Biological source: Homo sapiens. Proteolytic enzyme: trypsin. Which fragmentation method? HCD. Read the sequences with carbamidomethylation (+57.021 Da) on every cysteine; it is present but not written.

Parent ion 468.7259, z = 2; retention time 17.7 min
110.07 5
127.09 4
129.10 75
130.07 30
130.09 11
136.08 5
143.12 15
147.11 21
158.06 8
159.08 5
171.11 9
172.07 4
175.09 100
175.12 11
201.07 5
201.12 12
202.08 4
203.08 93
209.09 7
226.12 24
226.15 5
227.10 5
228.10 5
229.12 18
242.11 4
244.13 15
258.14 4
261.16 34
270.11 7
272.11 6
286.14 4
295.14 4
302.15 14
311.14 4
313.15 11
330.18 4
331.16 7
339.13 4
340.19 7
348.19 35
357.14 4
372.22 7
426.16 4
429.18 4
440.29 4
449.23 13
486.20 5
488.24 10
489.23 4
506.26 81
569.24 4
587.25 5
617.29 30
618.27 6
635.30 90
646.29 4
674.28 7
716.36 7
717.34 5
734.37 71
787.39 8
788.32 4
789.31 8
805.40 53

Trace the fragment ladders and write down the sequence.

With m/z 468.7259 and charge 2+, the precursor has a neutral mass of 935.437 Da.

For the y series, read from the C-terminus and start from water plus a proton (19.018):
y1 147.11: +128.09 = K
y2 261.16: +114.05 = N
y3 348.19: +87.03 = S
y4 449.23: +101.04 = T
y5 506.26: +57.03 = G
y6 635.30: +129.04 = E
y7 734.37: +99.07 = V
y8 805.40: +71.03 = A
Last y ion to whole peptide (MH+): 131.04 = M

From a start of one proton (1.007), the b ions read from the N-terminal end:
b2 203.08: +202.07 = a gap consistent with A + M, or D + S
b3 302.15: +99.07 = V

matched_peptide = MAVEGTSNK; calculated_mass = 935.438 Da.

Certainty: 99%
Ion assignments:
m/z 129.10: y1-H2O+
m/z 130.09: y1-NH3+
m/z 143.12: int(AV-CO)
m/z 147.11: y1+
m/z 159.08: int(GT)
m/z 171.11: int(AV)
m/z 175.09: a2+
m/z 201.12: int(VE-CO)
m/z 202.08: int(SN)
m/z 203.08: b2+
m/z 229.12: int(VE)
m/z 244.13: y2-NH3+
m/z 261.16: y2+
m/z 286.14: int(VEG)
m/z 302.15: b3+
m/z 330.18: y3-H2O+
m/z 331.16: y3-NH3+
m/z 348.19: y3+
m/z 449.23: y4+
m/z 488.24: y5-H2O+
m/z 489.23: y5-NH3+
m/z 506.26: y5+
m/z 617.29: y6-H2O+
m/z 618.27: y6-NH3+
m/z 635.30: y6+
m/z 716.36: y7-H2O+
m/z 717.34: y7-NH3+
m/z 734.37: y7+
m/z 787.39: y8-H2O+
m/z 805.40: y8+